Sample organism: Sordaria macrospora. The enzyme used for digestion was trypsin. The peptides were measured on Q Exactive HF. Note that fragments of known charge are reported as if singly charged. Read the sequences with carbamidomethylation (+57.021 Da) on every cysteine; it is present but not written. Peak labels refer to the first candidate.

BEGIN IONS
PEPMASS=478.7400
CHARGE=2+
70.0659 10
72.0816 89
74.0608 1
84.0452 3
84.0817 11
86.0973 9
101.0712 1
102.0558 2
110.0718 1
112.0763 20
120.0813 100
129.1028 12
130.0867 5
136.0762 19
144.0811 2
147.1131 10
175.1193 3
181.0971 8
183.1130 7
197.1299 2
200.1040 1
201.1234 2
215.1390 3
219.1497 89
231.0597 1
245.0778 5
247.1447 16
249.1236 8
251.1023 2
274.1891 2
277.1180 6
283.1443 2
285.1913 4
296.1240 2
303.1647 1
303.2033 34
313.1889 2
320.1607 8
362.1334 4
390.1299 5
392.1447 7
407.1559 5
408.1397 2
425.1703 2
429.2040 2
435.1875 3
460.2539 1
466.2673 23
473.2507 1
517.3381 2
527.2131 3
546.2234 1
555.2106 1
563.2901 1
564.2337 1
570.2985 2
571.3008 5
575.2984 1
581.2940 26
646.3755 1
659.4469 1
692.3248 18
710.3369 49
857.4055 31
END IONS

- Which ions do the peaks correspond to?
  147.1131 [y1], 303.2033 [y2], 466.2673 [y3], 581.2940 [y4], 710.3369 [y5], 857.4055 [y6], 429.2040 [y6++], 247.1447 [b2], 129.1028 [y1-H2O], 130.0867 [y1-NH3], 285.1913 [y2-H2O], 692.3248 [y5-H2O], 219.1497 [a2], 245.0778 [ED internal], 249.1236 [FE-CO internal], 277.1180 [FE internal], 320.1607 [YK[+27.9949] internal], 390.1299 [EDY-H2O internal], 392.1447 [FED internal], 408.1397 [EDY internal], 435.1875 [DYK[+27.9949] internal], 555.2106 [FEDY internal], 564.2337 [EDYK[+27.9949] internal], 72.0816 [imm. V], 84.0452 [imm. E-H2O], 84.0817 [imm. K-NH3], 102.0558 [imm. E], 120.0813 [imm. F], 136.0762 [imm. Y]

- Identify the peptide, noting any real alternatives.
  #1 VFEDYK[+27.9949]K (prob. 0.90)